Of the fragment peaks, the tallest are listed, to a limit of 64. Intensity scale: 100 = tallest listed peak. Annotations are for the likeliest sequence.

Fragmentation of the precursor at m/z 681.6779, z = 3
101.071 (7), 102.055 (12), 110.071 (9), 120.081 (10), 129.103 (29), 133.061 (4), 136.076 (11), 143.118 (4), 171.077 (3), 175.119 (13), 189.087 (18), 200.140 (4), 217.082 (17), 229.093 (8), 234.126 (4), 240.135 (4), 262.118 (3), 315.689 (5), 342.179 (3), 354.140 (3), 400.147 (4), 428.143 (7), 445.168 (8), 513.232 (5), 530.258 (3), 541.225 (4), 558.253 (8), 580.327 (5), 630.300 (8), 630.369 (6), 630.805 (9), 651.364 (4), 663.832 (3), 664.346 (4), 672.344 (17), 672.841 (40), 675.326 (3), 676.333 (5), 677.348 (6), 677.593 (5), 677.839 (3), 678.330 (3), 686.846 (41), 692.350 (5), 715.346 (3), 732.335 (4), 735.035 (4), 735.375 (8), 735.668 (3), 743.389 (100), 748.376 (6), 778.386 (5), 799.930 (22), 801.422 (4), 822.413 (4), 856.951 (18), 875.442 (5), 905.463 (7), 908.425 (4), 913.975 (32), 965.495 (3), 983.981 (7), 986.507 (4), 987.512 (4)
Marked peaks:
175.12 y1 +R
630.30 y10^2
686.85 y11^2 +L
743.39 y12^2 +I
799.93 y13^2 +I
856.95 y14^2 +N
913.98 y15^2 +N
217.08 b2 +SE
445.17 b4 +NN
558.25 b5 +I
677.84 y11-18^2
678.33 y11-17^2
905.46 y15-17^2
428.14 b4-17
541.23 b5-17
189.09 a2
530.26 a5
229.09 int NN
342.18 int NNI
102.06 imm(E)
630.81 y10^2 iso1
Best match: SENNIILNAEEEENLRR, probability 0.90
Modifications: none
Elemental formula: C83H139N27O33
Monoisotopic mass: 2042.0029 Da
Neutral mass: 2042.012 Da
Order not shown by the fragments: S1-E2, N8-R16

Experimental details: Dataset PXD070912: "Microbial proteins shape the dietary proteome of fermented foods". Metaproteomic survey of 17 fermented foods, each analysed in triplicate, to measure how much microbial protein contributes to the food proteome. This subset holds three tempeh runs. Sample details: material: tempeh; extract: SDS lysate, S-Trap tryptic peptides. Digested with trypsin. Instrument and fragmentation method: Orbitrap Exploris 480, HCD.